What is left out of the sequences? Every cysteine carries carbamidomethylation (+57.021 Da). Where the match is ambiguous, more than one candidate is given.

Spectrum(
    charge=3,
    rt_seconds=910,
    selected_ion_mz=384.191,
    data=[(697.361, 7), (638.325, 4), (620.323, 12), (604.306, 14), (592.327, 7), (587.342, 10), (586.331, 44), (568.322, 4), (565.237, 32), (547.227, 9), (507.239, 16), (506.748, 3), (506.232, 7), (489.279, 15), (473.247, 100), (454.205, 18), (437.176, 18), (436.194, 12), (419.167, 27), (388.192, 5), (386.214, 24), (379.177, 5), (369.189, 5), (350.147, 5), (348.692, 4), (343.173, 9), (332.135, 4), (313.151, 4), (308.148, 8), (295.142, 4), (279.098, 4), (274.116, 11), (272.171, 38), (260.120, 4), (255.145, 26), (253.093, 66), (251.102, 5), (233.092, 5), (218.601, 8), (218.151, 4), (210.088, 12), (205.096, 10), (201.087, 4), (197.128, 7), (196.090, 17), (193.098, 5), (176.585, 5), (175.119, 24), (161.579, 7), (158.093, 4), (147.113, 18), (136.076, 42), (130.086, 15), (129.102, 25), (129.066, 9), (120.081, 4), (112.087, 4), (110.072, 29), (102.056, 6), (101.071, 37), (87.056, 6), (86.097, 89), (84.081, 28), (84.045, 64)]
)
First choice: HDPSQLSNPR
ID confidence: 99%
Elemental formula: C47H75N17O17
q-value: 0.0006
Measured neutral mass: 1149.551 Da
Order not shown by the fragments: H1-D2
Assigned peaks: 84.045 (Q-NH3 immonium), 86.097 (L/I immonium), 87.056 (N immonium), 101.071 (Q immonium), 110.072 (H immonium), 112.087 (R-NH3 immonium), 158.093 (y1-NH3), 175.119 (y1), 210.088 (b4-H2O^2), 253.093 (b2), 255.145 (y2-NH3), 272.171 (y2), 274.116 (b5-H2O^2), 295.142 (PSQ-H2O internal), 313.151 (PSQ internal), 332.135 (b3-H2O), 348.692 (y6-H2O^2), 350.147 (b3), 369.189 (y3-NH3), 386.214 (y3), 419.167 (b4-H2O), 437.176 (b4), 473.247 (y4), 547.227 (b5-H2O), 565.237 (b5), 568.322 (y5-H2O), 586.331 (y5), 697.361 (y6-NH3)

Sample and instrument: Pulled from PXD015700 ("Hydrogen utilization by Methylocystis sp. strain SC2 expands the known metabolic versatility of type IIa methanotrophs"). The sample originates from Methylocystis hydrogenophila. The study tests whether the type IIa methanotroph Methylocystis sp. strain SC2 can use hydrogen together with methane to raise biomass and protein yield. Cultures were grown at different CH4/O2 ratios with or without added H2, and their proteomes were compared by label-free proteomics. Conditions of this sample: strain: SC2; material: cells. The proteins had been digested by trypsin. Analysis was carried out on Q Exactive.